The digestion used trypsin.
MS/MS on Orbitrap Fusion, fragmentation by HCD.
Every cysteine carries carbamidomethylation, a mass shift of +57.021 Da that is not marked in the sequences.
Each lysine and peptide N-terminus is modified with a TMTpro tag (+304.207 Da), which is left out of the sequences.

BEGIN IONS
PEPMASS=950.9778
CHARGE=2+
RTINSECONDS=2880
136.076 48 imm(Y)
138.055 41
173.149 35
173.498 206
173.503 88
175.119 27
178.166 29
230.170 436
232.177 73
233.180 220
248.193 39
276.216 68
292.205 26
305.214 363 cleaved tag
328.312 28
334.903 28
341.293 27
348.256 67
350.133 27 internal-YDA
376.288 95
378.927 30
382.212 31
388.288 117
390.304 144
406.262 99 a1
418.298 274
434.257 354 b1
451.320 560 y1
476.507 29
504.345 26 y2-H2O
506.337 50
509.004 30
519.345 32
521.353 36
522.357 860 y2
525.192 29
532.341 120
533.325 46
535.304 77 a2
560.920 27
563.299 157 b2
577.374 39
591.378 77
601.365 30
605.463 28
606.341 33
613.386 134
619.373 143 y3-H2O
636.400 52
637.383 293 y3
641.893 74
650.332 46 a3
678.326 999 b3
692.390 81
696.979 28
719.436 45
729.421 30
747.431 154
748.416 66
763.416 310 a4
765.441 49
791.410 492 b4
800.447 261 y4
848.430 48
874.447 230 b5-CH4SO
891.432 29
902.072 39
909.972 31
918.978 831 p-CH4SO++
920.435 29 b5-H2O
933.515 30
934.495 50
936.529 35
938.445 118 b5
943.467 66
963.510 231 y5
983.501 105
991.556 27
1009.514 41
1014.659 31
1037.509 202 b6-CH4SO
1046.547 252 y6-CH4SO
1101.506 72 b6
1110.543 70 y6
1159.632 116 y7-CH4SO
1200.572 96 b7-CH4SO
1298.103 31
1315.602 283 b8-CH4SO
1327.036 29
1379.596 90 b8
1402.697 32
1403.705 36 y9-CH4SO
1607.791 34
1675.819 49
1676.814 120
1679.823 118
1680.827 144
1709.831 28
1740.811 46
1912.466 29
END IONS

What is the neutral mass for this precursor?
Taking the proton mass 1.00728 off the m/z and then multiplying by 2 gives 1899.941 Da.

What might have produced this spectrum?
EEDIM(ox)YYDAK (prob. 0.99)